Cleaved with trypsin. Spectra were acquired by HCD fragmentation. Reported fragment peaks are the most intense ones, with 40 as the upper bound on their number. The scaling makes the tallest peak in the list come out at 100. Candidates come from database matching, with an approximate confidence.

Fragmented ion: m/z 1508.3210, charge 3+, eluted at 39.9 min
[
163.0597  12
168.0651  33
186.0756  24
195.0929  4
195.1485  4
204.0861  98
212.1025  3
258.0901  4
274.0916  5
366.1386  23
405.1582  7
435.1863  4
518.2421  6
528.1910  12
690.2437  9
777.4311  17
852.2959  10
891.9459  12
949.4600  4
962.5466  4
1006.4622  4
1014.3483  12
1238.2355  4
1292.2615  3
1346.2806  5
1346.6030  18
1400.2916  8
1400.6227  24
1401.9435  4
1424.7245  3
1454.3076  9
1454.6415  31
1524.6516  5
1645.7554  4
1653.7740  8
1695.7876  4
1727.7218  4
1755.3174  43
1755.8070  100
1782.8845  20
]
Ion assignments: 777.43 = y6, 962.55 = y8 +GK, 1424.72 = y12, 1782.88 = y15 +PNF, 891.95 = y15²⁺, 949.46 = y16²⁺ +D, 435.19 = b4, 1524.65 = b14, 168.07 = HexNAc-2H2O oxonium, 186.08 = HexNAc-H2O oxonium, 204.09 = HexNAc oxonium, 366.14 = HexHexNAc oxonium, 528.19 = Hex2HexNAc oxonium, 1238.24 = Y2³⁺, 1400.29 = Y5³⁺, 1653.77 = Y0²⁺, 1755.32 = Y1²⁺, 212.10 = int. PN, 258.09 = int. PC(cam), 405.16 = int. PC(cam)F, 518.24 = int. PC(cam)FI, 1400.62 = Y5³⁺ M+1, 1755.81 = Y1²⁺ M+1
Call: FTADMLQNC(cam)SGLADPNFGFEEGKPC(cam)FIIK plus an N-glycan near 1216 Da; its composition is open [90%]
Observed mass: 4521.941 Da